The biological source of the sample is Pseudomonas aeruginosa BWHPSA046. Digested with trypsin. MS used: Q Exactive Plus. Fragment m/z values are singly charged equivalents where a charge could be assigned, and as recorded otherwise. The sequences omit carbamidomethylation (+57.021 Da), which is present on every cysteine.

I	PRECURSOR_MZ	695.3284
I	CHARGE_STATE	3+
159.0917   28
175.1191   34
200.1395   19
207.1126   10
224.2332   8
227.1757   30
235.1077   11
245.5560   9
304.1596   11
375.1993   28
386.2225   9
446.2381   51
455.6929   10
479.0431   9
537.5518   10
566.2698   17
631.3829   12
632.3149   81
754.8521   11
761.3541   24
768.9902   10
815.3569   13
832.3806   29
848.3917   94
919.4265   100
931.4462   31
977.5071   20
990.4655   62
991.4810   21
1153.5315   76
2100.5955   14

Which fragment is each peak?
159.0917: imm(W) | 175.1191: y1 | 207.1126: int(YA-CO) | 235.1077: int(YA) | 304.1596: y2 | 375.1993: y3 | 446.2381: y4 | 632.3149: y5 | 761.3541: b7 | 815.3569: b8-NH3 | 832.3806: b8 | 848.3917: y7 | 919.4265: y8 | 931.4462: b9 | 990.4655: y9 | 1153.5315: y10

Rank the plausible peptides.
VDGNDFLAVYAASEWAAER
Match confidence: near certain, 99%
Competing matches: nothing close

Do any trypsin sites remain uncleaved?
The peptide contains none.

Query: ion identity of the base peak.
The peak at m/z 919.4265 belongs to y8, i.e. the last 8 residues (ASEWAAER), charge 1+.

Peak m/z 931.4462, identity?
At m/z 931.4462 the ion is b9, which denotes the first 9 residues (VDGNDFLAV), charge 1+.

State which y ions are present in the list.
y1, y2, y3, y4, y5, y7, y8, y9 and y10.